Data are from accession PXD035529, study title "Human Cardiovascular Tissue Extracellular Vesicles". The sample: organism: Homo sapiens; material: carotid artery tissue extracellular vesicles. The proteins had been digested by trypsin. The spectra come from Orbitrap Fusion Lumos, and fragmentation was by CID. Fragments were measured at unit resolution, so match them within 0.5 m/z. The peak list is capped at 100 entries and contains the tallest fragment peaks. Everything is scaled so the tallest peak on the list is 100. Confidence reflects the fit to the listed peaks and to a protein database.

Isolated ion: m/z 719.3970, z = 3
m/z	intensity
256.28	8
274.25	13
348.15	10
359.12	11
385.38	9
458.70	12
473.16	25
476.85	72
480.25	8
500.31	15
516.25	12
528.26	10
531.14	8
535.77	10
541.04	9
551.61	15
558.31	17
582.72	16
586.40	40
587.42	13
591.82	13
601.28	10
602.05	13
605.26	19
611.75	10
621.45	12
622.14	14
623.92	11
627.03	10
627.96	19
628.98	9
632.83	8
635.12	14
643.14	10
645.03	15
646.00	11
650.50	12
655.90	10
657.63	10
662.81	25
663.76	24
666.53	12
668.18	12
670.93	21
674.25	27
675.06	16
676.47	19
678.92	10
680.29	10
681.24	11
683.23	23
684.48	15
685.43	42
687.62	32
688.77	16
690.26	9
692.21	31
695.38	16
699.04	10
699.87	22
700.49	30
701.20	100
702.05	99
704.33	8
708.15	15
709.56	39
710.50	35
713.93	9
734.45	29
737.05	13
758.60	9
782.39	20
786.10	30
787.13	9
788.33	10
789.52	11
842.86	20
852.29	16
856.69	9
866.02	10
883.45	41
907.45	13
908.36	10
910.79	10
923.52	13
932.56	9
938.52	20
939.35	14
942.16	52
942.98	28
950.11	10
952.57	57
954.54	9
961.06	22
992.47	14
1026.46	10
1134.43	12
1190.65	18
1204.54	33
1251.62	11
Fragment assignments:
y2 +VR	274.25
y4 +QA	473.16
y5 +I	586.40
y6 +V	685.43
y9 +PGL	952.57
y9++	476.85
y13++	687.62
y16++ +QDL	866.02
b7	782.39
b8 +T	883.45
b11 +SM(diox)A	1204.54
b15++	786.10
b18++ +IQA	942.16
y5 isotope	587.42
Candidate: LALQQDLTSM(diox)APGLVIQAVR (prob. 0.35)
Precursor neutral mass: 2155.169 Da